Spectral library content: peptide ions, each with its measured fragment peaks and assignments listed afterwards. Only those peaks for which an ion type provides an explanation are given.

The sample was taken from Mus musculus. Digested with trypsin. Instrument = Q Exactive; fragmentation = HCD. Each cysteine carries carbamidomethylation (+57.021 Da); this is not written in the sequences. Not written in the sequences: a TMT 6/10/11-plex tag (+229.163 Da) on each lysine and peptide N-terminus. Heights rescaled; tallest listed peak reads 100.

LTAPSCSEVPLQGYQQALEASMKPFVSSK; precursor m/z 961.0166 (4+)
101.071,25[imm Q] 102.055,15[imm E]
133.043,18[imm C(cam)] 136.075,19[imm Y]
183.149,50[int(PL-CO)] 186.087,8[int(QG)]
199.071,16[int(SE-H2O)] 211.143,32[int(PL)]
217.081,17[int(SE)] 230.169,85[whole tag]
257.123,10[int(QQ)] 292.128,8[int(YQ)]
339.201,47[int(PLQ)] 343.253,18[b1]
349.149,15[int(QGY)] 376.274,20[y1]
396.223,18[int(PLQG)] 444.300,26[b2]
463.308,15[y2] 487.343,8[a3]
515.337,100[b3] 550.338,36[y3]
559.286,8[int(PLQGY)] 625.895,13[y7++]
647.373,7[int(ASMK)] 649.407,12[y4]
681.411,9[b5-H2O] 687.343,9[int(PLQGYQ)]
691.415,8[y8++] 699.421,23[b5]
734.931,15[y9++] 770.450,21[y10++]
834.970,17[y11++] 859.452,17[b6]
891.512,20[y12++] 893.526,72[y6]
927.031,18[y13++] 928.466,9[b7-H2O]
946.483,11[b7] 991.059,11[y14++]
991.561,18[y14++ isotope] 1047.524,13[a8]
1055.089,7[y15++] 1055.591,13[y15++ isotope]
1075.525,75[b8] 1146.599,12[a9]
1165.132,11[y17++] 1165.633,22[y17++ isotope]
1174.594,53[b9] 1334.229,7[y20++]
1334.730,19[y20++ isotope]
Confidence: 99%

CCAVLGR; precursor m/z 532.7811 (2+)
112.087,23[imm R-NH3] 133.043,7[imm C(cam)]
158.092,39[y1-NH3] 175.119,100[y1]
215.113,20[y2-NH3] 230.170,72[whole tag]
232.140,10[y2] 328.197,9[y3-NH3]
331.143,11[int(CAV)] 345.223,7[y3]
362.205,13[a1] 390.200,11[b1]
444.292,4[y4] 515.330,8[y5]
522.236,6[a2] 550.230,27[b2]
593.273,15[a3] 621.267,54[b3]
675.360,16[y6] 692.341,17[a4]
720.334,69[b4] 833.421,11[b5]
Confidence: 99%